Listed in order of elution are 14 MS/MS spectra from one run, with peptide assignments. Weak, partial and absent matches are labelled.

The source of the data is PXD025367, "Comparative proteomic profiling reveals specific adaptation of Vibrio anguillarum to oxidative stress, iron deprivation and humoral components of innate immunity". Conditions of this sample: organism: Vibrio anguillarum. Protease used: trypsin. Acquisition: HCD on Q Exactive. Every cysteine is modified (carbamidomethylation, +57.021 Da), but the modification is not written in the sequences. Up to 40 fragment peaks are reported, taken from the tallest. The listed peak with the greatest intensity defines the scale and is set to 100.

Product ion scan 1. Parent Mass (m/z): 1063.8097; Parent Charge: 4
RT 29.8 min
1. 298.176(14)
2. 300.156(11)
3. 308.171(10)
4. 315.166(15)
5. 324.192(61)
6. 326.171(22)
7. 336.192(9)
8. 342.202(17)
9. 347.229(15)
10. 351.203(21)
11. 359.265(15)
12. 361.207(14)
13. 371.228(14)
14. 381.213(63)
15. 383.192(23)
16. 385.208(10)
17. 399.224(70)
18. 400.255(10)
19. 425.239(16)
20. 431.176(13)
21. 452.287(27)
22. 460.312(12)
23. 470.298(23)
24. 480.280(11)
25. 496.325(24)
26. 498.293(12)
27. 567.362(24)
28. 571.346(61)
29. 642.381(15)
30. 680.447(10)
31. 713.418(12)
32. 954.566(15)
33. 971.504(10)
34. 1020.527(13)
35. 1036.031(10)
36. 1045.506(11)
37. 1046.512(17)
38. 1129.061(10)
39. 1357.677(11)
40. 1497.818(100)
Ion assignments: nothing assigned
Candidate: no confident match

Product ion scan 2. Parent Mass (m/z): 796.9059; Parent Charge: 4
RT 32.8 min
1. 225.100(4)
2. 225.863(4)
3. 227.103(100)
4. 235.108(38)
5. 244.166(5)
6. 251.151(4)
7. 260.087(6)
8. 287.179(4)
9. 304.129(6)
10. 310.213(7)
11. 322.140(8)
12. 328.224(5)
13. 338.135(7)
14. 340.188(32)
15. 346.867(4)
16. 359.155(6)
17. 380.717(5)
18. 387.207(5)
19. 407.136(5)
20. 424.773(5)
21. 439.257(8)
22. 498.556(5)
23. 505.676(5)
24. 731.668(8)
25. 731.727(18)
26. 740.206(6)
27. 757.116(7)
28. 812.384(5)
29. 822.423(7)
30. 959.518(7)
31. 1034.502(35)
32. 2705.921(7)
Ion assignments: nothing assigned
Candidate: not identified

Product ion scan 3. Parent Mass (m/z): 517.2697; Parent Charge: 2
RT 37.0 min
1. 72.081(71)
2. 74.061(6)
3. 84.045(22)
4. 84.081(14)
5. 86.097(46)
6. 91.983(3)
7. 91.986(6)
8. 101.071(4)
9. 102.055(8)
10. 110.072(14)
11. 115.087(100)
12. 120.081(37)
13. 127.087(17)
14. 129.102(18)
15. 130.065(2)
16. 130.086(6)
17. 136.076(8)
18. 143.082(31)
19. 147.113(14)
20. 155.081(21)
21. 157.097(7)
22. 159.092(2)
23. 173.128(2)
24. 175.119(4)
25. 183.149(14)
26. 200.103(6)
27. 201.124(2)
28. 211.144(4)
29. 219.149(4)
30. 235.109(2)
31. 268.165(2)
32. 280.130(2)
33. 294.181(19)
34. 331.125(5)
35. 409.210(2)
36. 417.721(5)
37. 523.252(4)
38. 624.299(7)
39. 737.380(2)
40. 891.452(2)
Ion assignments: nothing assigned
Candidate: unassigned

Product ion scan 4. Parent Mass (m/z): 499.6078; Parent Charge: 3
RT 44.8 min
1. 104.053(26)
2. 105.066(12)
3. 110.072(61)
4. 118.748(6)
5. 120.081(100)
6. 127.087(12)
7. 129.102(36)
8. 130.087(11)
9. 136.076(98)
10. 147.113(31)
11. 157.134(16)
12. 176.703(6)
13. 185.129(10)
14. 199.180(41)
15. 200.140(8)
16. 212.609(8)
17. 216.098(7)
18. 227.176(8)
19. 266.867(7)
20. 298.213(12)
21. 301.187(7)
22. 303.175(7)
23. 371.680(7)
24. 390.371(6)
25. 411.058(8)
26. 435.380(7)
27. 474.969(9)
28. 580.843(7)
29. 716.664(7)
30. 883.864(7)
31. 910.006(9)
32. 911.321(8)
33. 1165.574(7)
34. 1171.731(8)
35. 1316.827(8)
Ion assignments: nothing assigned
Candidate: unidentified

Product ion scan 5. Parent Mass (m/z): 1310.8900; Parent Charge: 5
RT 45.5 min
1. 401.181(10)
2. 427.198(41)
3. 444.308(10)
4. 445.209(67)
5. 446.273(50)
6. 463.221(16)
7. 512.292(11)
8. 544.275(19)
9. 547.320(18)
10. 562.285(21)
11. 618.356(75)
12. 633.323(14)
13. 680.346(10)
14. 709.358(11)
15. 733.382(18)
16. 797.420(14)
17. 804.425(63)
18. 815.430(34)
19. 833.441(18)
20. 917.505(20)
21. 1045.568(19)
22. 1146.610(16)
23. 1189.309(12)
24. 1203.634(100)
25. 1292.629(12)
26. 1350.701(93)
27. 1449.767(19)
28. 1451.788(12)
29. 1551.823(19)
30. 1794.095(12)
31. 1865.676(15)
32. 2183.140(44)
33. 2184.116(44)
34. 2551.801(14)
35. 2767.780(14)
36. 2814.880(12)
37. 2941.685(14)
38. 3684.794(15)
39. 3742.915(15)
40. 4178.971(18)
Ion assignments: nothing assigned
Candidate: unidentified

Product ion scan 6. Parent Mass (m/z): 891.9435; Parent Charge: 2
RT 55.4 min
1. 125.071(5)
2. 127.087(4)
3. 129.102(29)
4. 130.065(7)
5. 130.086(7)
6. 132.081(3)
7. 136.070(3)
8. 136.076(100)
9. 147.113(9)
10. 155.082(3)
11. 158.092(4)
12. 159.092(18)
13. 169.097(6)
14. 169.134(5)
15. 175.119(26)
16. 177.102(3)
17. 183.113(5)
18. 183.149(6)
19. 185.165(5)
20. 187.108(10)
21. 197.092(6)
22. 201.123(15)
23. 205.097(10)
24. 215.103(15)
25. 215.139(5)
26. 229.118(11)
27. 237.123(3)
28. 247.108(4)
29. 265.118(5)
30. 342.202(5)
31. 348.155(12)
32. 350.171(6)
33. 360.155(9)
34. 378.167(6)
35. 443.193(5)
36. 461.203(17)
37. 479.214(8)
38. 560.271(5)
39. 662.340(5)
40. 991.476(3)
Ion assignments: 175.119 [y1 +R]; 662.340 [y5]; 991.476 [y9]; 215.103 [b2 +[Acetyl]-AT]; 378.167 [b3 +Y]; 479.214 [b4 +T]; 158.092 [y1-NH3]; 197.092 [b2-H2O]; 360.155 [b3-H2O]; 461.203 [b4-H2O]; 560.271 [b5-H2O]; 187.108 [a2]; 350.171 [a3]; 169.097 [internal-AP]; 177.102 [internal-GF-CO]; 183.113 [internal-TV-H2O]; 201.123 [internal-TV]; 205.097 [internal-GF]; 215.139 [internal-TL]; 237.123 [internal-TY-CO]; 247.108 [internal-TY-H2O]; 265.118 [internal-TY]; 136.076 [imm Y]; 159.092 [imm W]
Candidate: [Acetyl]-ATYTVTLNGSAPWGFR (confidence 80%) / another sequence or form (confidence 20%)

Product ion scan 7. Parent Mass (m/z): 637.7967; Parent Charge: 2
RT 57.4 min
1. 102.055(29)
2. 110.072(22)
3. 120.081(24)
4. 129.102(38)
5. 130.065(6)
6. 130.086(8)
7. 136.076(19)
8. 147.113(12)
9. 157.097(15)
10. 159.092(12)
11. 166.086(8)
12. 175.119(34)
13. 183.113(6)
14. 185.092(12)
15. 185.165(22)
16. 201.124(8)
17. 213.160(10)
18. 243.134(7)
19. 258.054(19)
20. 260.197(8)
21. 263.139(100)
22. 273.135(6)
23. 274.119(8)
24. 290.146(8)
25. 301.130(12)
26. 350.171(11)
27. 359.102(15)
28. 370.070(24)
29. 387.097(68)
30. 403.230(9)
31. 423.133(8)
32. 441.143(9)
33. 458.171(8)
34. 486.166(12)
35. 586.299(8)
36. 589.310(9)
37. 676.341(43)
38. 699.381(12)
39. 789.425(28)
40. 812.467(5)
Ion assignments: nothing assigned
Candidate: unknown

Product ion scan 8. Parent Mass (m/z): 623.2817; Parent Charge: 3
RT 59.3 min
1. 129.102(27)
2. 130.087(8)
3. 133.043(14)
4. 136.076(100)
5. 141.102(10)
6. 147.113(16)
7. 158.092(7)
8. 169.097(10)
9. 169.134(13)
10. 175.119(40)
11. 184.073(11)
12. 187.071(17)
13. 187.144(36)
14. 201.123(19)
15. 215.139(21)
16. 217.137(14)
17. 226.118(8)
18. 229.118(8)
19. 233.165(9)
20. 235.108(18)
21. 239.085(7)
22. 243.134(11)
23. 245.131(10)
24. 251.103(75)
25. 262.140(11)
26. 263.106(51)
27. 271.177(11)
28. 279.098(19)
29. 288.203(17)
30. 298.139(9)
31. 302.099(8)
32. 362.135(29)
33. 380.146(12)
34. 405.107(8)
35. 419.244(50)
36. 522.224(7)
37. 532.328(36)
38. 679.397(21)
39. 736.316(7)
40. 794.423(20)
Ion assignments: 147.113 [y1 +K]; 262.140 [y2 +D]; 522.224 [y4 +ME]; 736.316 [y6 +DV]; 229.118 [b2 +DL]; 129.102 [y1-H2O]; 130.087 [y1-NH3]; 201.123 [a2]; 133.043 [imm C(cam)]
Candidate: DLCDELCLIDVMEDK (confidence 70%) / another sequence or form (confidence 30%)

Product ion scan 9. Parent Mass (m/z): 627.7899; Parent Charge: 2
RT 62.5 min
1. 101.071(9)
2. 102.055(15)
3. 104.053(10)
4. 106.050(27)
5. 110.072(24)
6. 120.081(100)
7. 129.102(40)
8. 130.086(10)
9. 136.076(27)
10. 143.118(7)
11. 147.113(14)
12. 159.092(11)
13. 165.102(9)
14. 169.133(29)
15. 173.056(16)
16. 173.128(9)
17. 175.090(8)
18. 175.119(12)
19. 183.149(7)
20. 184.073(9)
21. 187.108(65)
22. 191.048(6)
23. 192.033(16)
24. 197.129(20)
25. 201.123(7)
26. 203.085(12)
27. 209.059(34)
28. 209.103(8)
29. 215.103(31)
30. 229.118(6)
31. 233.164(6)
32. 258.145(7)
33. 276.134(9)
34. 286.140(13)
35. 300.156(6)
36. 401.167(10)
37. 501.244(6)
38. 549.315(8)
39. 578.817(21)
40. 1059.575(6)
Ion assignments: nothing assigned
Candidate: no peptide assigned

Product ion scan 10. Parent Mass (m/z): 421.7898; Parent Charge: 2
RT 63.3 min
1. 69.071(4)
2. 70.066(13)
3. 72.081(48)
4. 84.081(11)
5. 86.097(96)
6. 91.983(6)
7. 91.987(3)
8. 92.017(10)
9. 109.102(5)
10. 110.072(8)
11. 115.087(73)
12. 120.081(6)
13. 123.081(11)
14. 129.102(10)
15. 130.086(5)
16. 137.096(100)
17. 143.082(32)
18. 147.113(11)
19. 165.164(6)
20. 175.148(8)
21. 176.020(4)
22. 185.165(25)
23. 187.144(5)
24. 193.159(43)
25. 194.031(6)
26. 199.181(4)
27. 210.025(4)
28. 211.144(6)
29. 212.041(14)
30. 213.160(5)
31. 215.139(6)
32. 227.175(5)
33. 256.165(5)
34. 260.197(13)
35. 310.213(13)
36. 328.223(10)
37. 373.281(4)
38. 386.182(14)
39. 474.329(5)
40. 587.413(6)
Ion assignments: nothing assigned
Candidate: no reliable match

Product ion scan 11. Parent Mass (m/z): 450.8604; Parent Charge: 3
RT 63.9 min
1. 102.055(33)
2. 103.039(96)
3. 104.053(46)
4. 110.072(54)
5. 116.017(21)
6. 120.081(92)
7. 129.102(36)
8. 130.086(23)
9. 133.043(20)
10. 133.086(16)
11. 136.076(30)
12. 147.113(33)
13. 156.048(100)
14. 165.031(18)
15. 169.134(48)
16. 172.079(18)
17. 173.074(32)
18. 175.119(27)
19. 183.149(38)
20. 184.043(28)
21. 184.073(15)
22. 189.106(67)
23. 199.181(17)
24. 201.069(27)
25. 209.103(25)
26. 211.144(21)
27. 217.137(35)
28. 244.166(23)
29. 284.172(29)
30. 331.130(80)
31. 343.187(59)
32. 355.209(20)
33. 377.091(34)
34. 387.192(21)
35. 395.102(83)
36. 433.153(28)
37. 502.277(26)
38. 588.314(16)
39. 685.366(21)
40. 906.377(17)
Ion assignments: nothing assigned
Candidate: no confident match

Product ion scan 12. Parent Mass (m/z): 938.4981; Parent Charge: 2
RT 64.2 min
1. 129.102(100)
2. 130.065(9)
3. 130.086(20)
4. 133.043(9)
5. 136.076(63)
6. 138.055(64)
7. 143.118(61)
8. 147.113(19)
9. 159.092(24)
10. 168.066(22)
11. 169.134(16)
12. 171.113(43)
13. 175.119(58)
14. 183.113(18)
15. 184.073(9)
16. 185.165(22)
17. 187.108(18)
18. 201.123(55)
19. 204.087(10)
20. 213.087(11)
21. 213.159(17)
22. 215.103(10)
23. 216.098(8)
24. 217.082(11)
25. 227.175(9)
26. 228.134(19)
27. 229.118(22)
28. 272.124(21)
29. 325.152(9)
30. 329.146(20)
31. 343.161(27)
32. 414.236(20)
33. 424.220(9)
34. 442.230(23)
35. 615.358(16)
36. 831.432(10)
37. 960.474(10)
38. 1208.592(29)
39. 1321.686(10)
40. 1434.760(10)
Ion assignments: nothing assigned
Candidate: no peptide assigned

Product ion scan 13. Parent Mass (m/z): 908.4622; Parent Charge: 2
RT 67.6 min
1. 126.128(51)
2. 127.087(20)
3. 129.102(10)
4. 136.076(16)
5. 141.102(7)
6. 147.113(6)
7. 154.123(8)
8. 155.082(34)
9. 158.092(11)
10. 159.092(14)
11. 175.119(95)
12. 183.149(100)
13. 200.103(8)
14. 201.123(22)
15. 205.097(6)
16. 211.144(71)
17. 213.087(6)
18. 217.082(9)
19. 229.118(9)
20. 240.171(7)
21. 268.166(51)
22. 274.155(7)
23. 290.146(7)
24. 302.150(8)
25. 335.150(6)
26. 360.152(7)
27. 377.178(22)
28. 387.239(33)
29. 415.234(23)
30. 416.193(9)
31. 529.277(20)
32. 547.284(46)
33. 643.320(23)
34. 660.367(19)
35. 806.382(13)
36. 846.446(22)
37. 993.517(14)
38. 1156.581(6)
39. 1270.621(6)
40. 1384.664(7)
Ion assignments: nothing assigned
Candidate: unidentified

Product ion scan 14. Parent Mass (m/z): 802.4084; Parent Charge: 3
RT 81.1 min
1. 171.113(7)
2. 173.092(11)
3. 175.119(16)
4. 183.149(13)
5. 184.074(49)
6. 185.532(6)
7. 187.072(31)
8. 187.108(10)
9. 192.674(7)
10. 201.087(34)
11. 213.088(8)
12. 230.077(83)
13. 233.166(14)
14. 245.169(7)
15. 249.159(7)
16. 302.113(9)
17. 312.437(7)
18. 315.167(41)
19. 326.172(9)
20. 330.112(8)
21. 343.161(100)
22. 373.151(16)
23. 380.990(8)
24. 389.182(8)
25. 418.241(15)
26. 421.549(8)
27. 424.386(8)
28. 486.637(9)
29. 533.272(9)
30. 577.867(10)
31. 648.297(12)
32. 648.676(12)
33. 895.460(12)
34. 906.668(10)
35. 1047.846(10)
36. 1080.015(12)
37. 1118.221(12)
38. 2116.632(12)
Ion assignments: nothing assigned
Candidate: unassigned